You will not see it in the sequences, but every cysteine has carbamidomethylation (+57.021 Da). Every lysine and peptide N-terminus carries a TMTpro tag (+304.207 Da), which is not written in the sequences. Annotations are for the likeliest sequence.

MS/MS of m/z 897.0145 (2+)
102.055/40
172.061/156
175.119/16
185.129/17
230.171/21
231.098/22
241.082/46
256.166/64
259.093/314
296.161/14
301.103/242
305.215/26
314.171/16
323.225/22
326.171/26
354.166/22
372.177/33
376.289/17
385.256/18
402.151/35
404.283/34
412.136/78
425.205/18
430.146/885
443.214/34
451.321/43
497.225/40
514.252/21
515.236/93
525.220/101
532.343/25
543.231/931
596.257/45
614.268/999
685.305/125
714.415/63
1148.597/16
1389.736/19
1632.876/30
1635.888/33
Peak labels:
  175.119 y1
  385.256 y3
  714.415 y6
  1148.597 y10
  1389.736 y12
  404.283 b1
  532.343 b2
  376.289 a1
  102.055 imm(E)
  305.215 intact tag
Possible identities:
* VQIFTADLSEIPR (prob. 90%)
Modifications: only the fixed ones | Molecular formula: C75[13C]7H134N18[15N]2O24 | Error: +5.0 ppm | Intensity explained: 6% | Backbone bonds with an ion: 6 of 12 | Organism: Homo sapiens | Observed mass: 1792.014 Da | Order not fixed by the main ion series: F4-D7, L8-E10, I11-P12

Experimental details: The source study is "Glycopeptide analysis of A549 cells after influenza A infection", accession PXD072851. Conditions of this sample: organism: Homo sapiens; influenza A virus; strain: A549; material: cells; fraction: F13. Proteins were subjected to digestion with trypsin. Peptides were fragmented with HCD.